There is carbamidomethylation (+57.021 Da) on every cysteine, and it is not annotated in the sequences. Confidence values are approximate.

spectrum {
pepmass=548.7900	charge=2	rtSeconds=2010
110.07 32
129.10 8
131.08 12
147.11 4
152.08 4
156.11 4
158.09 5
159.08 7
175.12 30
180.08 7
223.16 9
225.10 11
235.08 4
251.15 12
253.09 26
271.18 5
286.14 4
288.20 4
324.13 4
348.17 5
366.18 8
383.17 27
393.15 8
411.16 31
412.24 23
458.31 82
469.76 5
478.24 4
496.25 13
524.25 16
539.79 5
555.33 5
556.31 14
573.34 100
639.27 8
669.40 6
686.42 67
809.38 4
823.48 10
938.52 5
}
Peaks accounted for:
immonium H 110.07
a2 131.08
y1-NH3 158.09
b2 159.08
y1 175.12
internal HL-CO 223.16
internal DH-CO 225.10
internal HL 251.15
internal DH 253.09
y2-NH3 271.18
internal LN(+0.98)G 286.14
y2 288.20
internal ADH 324.13
internal DHL 366.18
a4 383.17
b4-H2O 393.15
b4 411.16
y7++ 412.24
y4 458.31
y8++ 469.76
a5 496.25
b5 524.25
parent-H2O++ 539.79
y5-NH3 556.31
y5 573.34
b6 639.27
y6-NH3 669.40
y6 686.42
b8 809.38
y7 823.48
Best candidate: SADHLN(+0.98)GLLR (confidence 0.90)
Modified residues: deamidation on N6
Elemental formula: C46H77N15O16
Monoisotopic mass: 1095.5673 Da
Error: -1.7 ppm
Cleavages seen: 7 of 9
Order not fixed by the main ion series: S1-A2, G7-L8

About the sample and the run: The sample was prepared from Homo sapiens. Enzyme used for proteolysis: trypsin. The fragments were produced by HCD.